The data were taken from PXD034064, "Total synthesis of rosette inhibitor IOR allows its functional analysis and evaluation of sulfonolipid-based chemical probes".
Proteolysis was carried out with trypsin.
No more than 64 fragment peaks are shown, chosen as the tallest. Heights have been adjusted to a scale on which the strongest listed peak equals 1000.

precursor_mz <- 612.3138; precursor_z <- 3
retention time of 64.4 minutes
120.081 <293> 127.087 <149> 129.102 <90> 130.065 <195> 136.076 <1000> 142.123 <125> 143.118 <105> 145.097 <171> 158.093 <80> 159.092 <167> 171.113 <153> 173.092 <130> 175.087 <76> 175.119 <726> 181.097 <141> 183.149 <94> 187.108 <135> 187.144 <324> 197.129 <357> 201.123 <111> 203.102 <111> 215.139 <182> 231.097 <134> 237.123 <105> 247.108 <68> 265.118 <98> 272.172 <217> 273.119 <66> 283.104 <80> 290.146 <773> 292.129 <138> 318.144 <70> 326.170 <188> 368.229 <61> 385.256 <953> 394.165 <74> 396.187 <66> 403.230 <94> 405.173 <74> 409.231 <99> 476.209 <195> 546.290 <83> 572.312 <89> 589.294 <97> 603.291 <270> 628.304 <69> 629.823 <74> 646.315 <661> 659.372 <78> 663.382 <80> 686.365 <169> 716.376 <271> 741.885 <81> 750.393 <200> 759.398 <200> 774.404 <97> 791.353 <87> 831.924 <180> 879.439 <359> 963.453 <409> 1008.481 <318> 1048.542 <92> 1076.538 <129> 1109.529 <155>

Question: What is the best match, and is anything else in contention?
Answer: ATYQLDRDIIGLADDR
How sure: 99%
Next best: none found

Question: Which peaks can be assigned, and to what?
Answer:
imm Y: 136.08
int. IG-CO: 143.12
a2: 145.10
y1-NH3: 158.09
int. IG: 171.11
b2: 173.09
y1: 175.12
int. TY-CO: 237.12
int. TY-H2O: 247.11
int. TY: 265.12
y2-NH3: 273.12
y2: 290.15
int. YQ: 292.13
b3-H2O: 318.14
y3: 405.17
y4: 476.21
y10(2+): 572.31
y5: 589.29
y6-H2O: 628.30
y11(2+): 629.82
y6: 646.32
y12(2+): 686.37
y13-NH3(2+): 741.89
y13(2+): 750.39
y7: 759.40
y14(2+): 831.92
b8: 963.45
a9: 1048.54
b9: 1076.54

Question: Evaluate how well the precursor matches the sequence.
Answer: The error is -1.4 ppm, given a calculated m/z of 612.3146.

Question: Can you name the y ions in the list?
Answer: y1, y2, y3, y4, y5, y6, y7, y10, y11, y12, y13 and y14.